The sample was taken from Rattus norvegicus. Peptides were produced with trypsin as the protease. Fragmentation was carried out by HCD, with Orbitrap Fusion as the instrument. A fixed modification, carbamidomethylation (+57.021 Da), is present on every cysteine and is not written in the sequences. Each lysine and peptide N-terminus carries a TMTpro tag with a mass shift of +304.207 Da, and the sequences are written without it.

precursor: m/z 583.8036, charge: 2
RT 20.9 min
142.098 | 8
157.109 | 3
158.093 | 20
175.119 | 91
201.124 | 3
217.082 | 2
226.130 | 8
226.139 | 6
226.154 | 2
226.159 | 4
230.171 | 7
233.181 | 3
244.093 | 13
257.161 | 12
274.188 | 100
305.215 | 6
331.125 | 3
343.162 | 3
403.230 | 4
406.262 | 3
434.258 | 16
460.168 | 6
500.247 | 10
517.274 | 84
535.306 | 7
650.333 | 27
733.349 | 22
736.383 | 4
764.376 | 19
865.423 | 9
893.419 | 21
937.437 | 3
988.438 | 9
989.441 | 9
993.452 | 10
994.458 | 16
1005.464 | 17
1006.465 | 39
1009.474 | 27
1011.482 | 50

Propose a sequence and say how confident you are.
* ETDNEVR | very high

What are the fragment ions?
274.188: y2
175.119: y1
517.274: y4
650.333: b3
733.349: y6
893.419: b5
158.093: y1-NH3
764.376: b4
434.258: b1
244.093: internal NE
257.161: y2-NH3
500.247: y4-NH3
865.423: a5
535.306: b2
460.168: internal TDNE
305.215: cleaved tag
403.230: y3
736.383: a4
343.162: internal NEV
331.125: internal TDN
157.109: y1-H2O
406.262: a1
217.082: internal TD

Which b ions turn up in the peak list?
b1, b2, b3, b4 and b5.